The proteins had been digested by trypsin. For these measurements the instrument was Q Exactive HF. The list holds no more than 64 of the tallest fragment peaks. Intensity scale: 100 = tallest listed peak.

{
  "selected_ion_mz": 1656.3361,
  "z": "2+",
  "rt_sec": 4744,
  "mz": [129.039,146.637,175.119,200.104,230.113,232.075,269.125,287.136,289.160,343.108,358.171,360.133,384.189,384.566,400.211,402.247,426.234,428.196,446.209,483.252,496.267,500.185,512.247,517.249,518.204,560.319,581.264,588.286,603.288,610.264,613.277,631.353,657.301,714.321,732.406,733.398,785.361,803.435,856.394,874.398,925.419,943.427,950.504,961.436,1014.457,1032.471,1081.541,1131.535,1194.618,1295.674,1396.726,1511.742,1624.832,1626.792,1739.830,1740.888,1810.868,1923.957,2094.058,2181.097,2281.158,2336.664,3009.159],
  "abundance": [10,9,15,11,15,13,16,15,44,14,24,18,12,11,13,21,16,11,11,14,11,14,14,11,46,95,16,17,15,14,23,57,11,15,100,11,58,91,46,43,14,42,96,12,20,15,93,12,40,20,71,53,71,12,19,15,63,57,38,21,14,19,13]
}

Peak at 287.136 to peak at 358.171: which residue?
Gap: 71.035 | Match: alanine (A) | Residue mass: 71.037

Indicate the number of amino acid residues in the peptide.
33 residues in total.

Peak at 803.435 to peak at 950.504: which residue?
Subtraction gives 147.069, which matches the residue mass of phenylalanine (F) (147.068).

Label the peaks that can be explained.
175.119 is y1 +R | 289.160 is y2 +N | 402.247 is y3 +L | 560.319 is y5 +GT | 631.353 is y6 +A | 732.406 is y7 +T | 803.435 is y8 +A | 950.504 is y9 +F | 1081.541 is y10 +M | 1194.618 is y11 +I | 1295.674 is y12 +T | 1396.726 is y13 +T | 1511.742 is y14 +D | 1624.832 is y15 +L | 1739.830 is y16 +D | 1810.868 is y17 +A | 1923.957 is y18 +I | 2094.058 is y20 +GI | 2181.097 is y21 +S | 287.136 is b3 +GTQ | 358.171 is b4 +A | 518.204 is b5 +C(cam) | 874.398 is b9 | 961.436 is b10 +S | 1032.471 is b11 +A | 1131.535 is b12 +V | 269.125 is b3-H2O | 500.185 is b5-H2O | 613.277 is b6-H2O | 714.321 is b7-H2O | 785.361 is b8-H2O | 856.394 is b9-H2O | 943.427 is b10-H2O | 1014.457 is b11-H2O | 200.104 is int. QA | 230.113 is int. TQ | 232.075 is int. AC(cam) | 360.133 is int. QAC(cam)

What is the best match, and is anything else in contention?
GTQAC(cam)ITAASAVSGIIADLDTTIMFATAGTLNR 99%

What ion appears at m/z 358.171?
The peak at m/z 358.171 is assigned to b4, which represents the first 4 residues (GTQA), charge 1+.

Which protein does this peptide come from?
Talin-1 (TLN1, Q9Y490), residues 1974 to 2006.

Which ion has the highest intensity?
The peak at m/z 732.406 is assigned to y7, which represents the last 7 residues (TAGTLNR), charge 1+.